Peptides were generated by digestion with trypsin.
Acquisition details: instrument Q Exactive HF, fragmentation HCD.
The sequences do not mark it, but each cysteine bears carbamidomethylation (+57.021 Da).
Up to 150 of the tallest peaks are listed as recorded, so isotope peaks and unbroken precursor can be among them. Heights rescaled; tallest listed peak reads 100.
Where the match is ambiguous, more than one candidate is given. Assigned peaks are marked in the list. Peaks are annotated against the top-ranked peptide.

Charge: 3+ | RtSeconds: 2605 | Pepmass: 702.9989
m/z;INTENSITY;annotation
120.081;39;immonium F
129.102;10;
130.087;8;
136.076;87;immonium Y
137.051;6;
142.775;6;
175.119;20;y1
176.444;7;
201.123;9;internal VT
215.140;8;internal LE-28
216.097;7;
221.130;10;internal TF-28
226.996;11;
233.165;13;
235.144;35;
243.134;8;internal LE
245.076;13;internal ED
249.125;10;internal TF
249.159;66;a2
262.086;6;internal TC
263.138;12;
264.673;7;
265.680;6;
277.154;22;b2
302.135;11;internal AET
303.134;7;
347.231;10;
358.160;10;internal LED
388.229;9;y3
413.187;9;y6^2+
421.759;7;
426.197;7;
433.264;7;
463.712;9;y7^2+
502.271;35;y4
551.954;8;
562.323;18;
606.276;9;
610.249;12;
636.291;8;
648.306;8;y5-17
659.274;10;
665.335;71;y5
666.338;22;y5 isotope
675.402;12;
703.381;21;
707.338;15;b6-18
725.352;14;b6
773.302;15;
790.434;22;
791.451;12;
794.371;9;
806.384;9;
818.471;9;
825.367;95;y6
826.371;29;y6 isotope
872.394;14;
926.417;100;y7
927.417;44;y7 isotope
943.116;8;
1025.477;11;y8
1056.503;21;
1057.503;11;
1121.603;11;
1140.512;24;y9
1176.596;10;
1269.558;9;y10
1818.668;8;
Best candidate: YIAETFLEDVTCYNNVR
Conf.: 0.99
Calculated monoisotopic mass: 2105.9728 Da
Mass error: +1.0 ppm
Share of listed intensity explained: 66%
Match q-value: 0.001
Precursor neutral mass: 2105.975 Da
Residues the ladder does not order: Y1-I2, A3-F6, N15-V16